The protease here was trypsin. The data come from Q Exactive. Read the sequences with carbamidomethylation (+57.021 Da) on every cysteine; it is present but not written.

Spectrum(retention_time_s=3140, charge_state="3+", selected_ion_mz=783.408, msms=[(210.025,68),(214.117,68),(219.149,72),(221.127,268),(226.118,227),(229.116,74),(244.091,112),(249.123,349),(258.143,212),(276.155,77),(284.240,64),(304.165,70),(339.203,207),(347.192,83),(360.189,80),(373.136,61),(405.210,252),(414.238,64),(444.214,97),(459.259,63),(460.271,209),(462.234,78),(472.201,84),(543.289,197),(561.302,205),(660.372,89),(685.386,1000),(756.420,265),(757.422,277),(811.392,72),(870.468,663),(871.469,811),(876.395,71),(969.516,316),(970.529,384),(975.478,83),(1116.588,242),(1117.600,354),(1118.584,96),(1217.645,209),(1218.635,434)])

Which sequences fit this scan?
GVFTGVVEDQVTFVNAPQLAEK, 0.99

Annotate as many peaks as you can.
mz,ion
276.155,y2 +EK
347.192,y3 +A
460.271,y4 +L
685.386,y6 +PQ
756.420,y7 +A
870.468,y8 +N
1116.588,y10 +FV
1217.645,y11 +T
304.165,b3 +GVF
405.210,b4 +T
462.234,b5 +G
561.302,b6 +V
660.372,b7 +V
258.143,y2-H2O
543.289,b6-H2O
214.117,internal VN
221.127,internal FT-CO
226.118,internal PQ
229.116,internal VE
244.091,internal DQ
249.123,internal FT
339.203,internal PQL
373.136,internal EDQ
472.201,internal VEDQ